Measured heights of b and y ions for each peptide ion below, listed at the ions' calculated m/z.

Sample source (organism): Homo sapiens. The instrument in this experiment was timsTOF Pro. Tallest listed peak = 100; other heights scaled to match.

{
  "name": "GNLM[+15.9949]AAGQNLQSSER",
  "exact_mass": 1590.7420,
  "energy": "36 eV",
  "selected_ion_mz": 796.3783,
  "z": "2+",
  "mz": [285.156, 391.194, 432.191, 478.226, 503.228, 574.265, 606.284, 631.287, 719.368, 759.345, 833.411, 873.388, 961.470, 986.472, 1018.491, 1089.528, 1114.531, 1160.565],
  "rel_int": [37, 23, 33, 24, 51, 28, 24, 4, 30, 17, 54, 12, 9, 28, 100, 25, 13, 40],
  "annotation": ["b3", "y3", "b4", "y4", "b5", "b6", "y5", "b7", "y6", "b8", "y7", "b9", "y8", "b10", "y9", "y10", "b11", "y11"]
}

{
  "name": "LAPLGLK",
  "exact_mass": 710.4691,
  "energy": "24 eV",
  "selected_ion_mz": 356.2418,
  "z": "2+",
  "mz": [260.197, 317.218, 430.302, 452.287, 527.355, 598.392],
  "rel_int": [63, 100, 79, 68, 77, 89],
  "annotation": ["y2", "y3", "y4", "b5", "y5", "y6"]
}

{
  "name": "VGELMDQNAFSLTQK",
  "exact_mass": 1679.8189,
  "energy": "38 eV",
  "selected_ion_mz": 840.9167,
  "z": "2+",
  "mz": [275.171, 286.140, 376.219, 399.224, 489.303, 530.264, 576.335, 723.404, 773.350, 794.441, 908.484, 1036.542, 1151.569, 1282.610, 1305.614],
  "rel_int": [23, 95, 90, 21, 69, 72, 90, 49, 100, 13, 53, 26, 46, 81, 10],
  "annotation": ["y2", "b3", "y3", "b4", "y4", "b5", "y5", "y6", "b7", "y7", "y8", "y9", "y10", "y11", "b12"]
}

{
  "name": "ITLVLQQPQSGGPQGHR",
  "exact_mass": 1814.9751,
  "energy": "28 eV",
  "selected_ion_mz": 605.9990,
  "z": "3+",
  "mz": [326.170, 328.223, 369.199, 398.196, 510.752, 540.376, 574.781, 594.311, 638.811, 651.332, 668.434, 695.353, 708.354, 744.887, 795.386, 796.493, 801.429, 851.953, 923.444, 1020.497, 1148.556],
  "rel_int": [100, 45, 76, 82, 69, 43, 82, 44, 68, 67, 71, 74, 58, 85, 45, 52, 72, 74, 45, 96, 31],
  "annotation": ["y6 2+", "b3", "y3", "y8 2+", "y10 2+", "b5", "y11 2+", "y5", "y12 2+", "y6", "b6", "y13 2+", "y7", "y14 2+", "y8", "b7", "y15 2+", "y16 2+", "y9", "y10", "y11"]
}

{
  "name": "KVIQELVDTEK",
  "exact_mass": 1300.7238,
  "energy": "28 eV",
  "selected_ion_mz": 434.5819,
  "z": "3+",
  "mz": [296.153, 481.245, 492.230, 578.316, 591.298, 704.383],
  "rel_int": [60, 69, 73, 16, 100, 34],
  "annotation": ["y5 2+", "y8 2+", "y4", "b10 2+", "y5", "y6"]
}

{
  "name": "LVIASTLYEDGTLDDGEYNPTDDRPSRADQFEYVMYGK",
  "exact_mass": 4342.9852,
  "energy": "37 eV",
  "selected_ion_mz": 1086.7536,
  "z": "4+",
  "mz": [213.160, 326.244, 367.198, 397.281, 484.313, 498.238, 585.361, 597.307, 698.445, 760.370, 861.508, 923.949, 981.462, 990.551, 1038.976, 1105.578, 1369.611],
  "rel_int": [65, 24, 47, 100, 43, 14, 58, 31, 59, 36, 29, 38, 27, 12, 5, 28, 52],
  "annotation": ["b2", "b3", "y3", "b4", "b5", "y4", "b6", "y5", "b7", "y6", "b8", "y15 2+", "y16 2+", "b9", "y17 2+", "b10", "y23 2+"]
}

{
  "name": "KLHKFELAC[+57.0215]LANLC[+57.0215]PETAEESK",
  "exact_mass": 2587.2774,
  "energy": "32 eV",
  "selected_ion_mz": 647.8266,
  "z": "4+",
  "mz": [363.187, 379.245, 445.709, 448.771, 484.290, 492.230, 507.340, 525.724, 563.267, 564.305, 582.266, 620.847, 656.366, 664.315, 713.387, 769.929, 783.451, 793.357, 849.945, 890.410, 967.572, 1050.441, 1127.603, 1163.525],
  "rel_int": [42, 63, 64, 58, 53, 52, 54, 72, 37, 52, 22, 47, 52, 100, 34, 49, 11, 51, 5, 77, 17, 34, 25, 31],
  "annotation": ["y3", "b3", "y8 2+", "b7 2+", "b8 2+", "y4", "b4", "y9 2+", "y5", "b9 2+", "y10 2+", "b10 2+", "b11 2+", "y6", "b12 2+", "b13 2+", "b6", "y7", "b14 2+", "y8", "b8", "y9", "b9", "y10"]
}

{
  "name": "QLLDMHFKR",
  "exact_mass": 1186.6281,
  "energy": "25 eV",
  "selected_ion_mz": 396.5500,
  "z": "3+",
  "mz": [294.174, 303.214, 359.694, 417.208, 450.282, 473.750, 587.341, 718.382, 833.409],
  "rel_int": [75, 72, 65, 85, 68, 100, 56, 97, 31],
  "annotation": ["y4 2+", "y2", "y5 2+", "y6 2+", "y3", "y7 2+", "y4", "y5", "y6"]
}

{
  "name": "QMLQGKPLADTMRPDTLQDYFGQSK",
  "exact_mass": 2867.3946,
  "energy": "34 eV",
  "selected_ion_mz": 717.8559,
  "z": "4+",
  "mz": [234.145, 343.686, 362.203, 373.190, 419.225, 486.725, 566.293, 592.311, 729.357, 777.881, 841.921, 843.401, 844.384, 892.445, 893.925, 896.502, 948.987, 951.439, 972.442, 986.957, 1092.026],
  "rel_int": [41, 59, 34, 34, 36, 27, 48, 48, 100, 70, 49, 22, 30, 42, 25, 28, 49, 80, 33, 38, 30],
  "annotation": ["y2", "b6 2+", "y3", "b3", "y4", "y8 2+", "y5", "b11 2+", "y6", "y13 2+", "b15 2+", "y14 2+", "y7", "b16 2+", "y15 2+", "b8", "b17 2+", "y16 2+", "y8", "y17 2+", "y19 2+"]
}